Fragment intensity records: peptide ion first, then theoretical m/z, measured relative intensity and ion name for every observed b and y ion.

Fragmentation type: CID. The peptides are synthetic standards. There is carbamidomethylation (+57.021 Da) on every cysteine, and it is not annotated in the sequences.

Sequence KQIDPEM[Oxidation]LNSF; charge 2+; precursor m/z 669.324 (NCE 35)
253.118	9	y2
257.161	1	b2
356.187	1	b6(2+)
367.161	5	y3
370.245	17	b3
429.705	1	b7(2+)
480.245	4	y4
485.272	52	b4
486.247	12	b8(2+)
543.268	13	b9(2+)
582.325	1	b5
586.784	100	b10(2+)
627.281	6	y5
711.367	11	b6
756.323	1	y6
853.376	39	y7
858.403	14	b7
968.403	19	y8
971.487	22	b8
1081.487	2	y9
1085.530	23	b9
1172.562	2	b10
1209.546	1	y10

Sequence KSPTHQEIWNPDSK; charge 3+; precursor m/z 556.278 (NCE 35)
157.097	1	b3(2+)
175.090	2	y3(2+)
207.621	1	b4(2+)
216.134	8	b2
223.616	1	y4(2+)
234.145	39	y2
276.150	2	b5(2+)
313.187	2	b3
340.180	10	b6(2+)
349.172	2	y3
373.677	5	y6(2+)
404.701	19	b7(2+)
414.235	4	b4
430.219	2	y7(2+)
446.225	25	y4
461.243	29	b8(2+)
551.294	12	b5
560.267	3	y5
611.304	27	b10(2+)
627.299	16	y10(2+)
659.831	3	b11(2+)
677.823	3	y11(2+)
679.352	5	b6
717.344	70	b12(2+)
726.349	66	y12(2+)
746.347	45	y6
760.860	16	b13(2+)
769.865	100	y13(2+)
808.395	3	b7
859.431	17	y7
921.479	5	b8
988.473	9	y8
1107.558	1	b9
1116.532	2	y9
1221.601	1	b10

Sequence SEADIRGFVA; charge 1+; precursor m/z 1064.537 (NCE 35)
393.213	1	y4
403.146	1	b4
516.230	1	b5
549.314	2	y5
662.398	100	y6
672.331	8	b6
729.353	1	b7
777.425	3	y7
848.462	17	y8
876.421	3	b8
975.489	10	b9
977.505	1	y9

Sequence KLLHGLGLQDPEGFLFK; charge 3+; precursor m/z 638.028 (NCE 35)
204.136	1	y3(2+)
242.186	1	b2
246.668	1	b4(2+)
294.181	3	y2
306.181	1	y5(2+)
331.721	2	b6(2+)
355.270	8	b3
360.232	1	b7(2+)
370.703	1	y6(2+)
407.265	5	y3
416.774	16	b8(2+)
419.229	38	y7(2+)
476.742	6	y8(2+)
480.803	27	b9(2+)
492.329	10	b4
538.317	100	b10(2+)
540.772	6	y9(2+)
549.351	2	b5
554.334	2	y4
586.843	3	b11(2+)
597.314	4	y10(2+)
611.355	9	y5
625.824	7	y11(2+)
651.364	3	b12(2+)
662.435	7	b6
679.875	2	b13(2+)
682.366	2	y12(2+)
710.877	9	y13(2+)
719.456	3	b7
740.398	4	y6
753.409	5	b14(2+)
779.407	10	y14(2+)
809.951	7	b15(2+)
832.540	14	b8
835.949	5	y15(2+)
837.451	66	y7
892.491	9	y16(2+)
952.477	31	y8
960.599	5	b9
1075.626	11	b10
1080.536	6	y9
1172.679	1	b11
1193.620	1	y10
1250.642	1	y11
1301.721	1	b12
1363.726	1	y12
1420.747	1	y13